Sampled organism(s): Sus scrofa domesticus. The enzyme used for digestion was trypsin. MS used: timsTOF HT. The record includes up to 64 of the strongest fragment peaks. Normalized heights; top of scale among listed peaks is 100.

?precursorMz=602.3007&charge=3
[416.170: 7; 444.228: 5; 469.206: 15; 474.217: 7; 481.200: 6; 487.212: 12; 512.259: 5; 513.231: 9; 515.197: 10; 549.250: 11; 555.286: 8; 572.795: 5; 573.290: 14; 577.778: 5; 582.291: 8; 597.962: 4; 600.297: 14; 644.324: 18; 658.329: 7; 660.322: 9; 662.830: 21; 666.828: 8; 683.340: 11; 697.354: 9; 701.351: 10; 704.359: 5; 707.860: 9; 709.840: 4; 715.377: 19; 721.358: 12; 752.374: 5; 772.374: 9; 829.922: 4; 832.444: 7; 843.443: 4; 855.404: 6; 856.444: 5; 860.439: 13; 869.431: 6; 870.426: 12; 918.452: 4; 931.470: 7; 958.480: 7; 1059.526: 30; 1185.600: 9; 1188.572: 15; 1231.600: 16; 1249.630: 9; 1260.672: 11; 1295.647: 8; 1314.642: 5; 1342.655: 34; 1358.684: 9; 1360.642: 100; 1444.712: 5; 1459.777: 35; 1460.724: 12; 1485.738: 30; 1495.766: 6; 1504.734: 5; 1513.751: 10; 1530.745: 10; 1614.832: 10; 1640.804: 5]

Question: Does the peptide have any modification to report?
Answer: No modifications to list.

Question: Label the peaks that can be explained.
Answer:
416.170 → b(4)
469.206 → b(5)-18
474.217 → internal KESE
487.212 → b(5)
572.795 → b(11)^2
582.291 → b(6)-18
600.297 → b(6)
683.340 → b(7)-18
701.351 → b(7)
721.358 → b(14)-18^2
829.922 → b(16)^2
869.431 → b(9)-18
870.426 → b(9)-17
918.452 → y(8)
1188.572 → y(11)-17
1231.600 → b(12)
1342.655 → b(13)-18
1360.642 → b(13)
1504.734 → y(14)
1513.751 → b(15)-17
1530.745 → b(15)
1640.804 → b(16)-18

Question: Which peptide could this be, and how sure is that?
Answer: TAQDALTSVKESEVAQQ [high]

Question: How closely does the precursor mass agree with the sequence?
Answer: The calculated m/z is 602.3023, so the error is -2.6 ppm.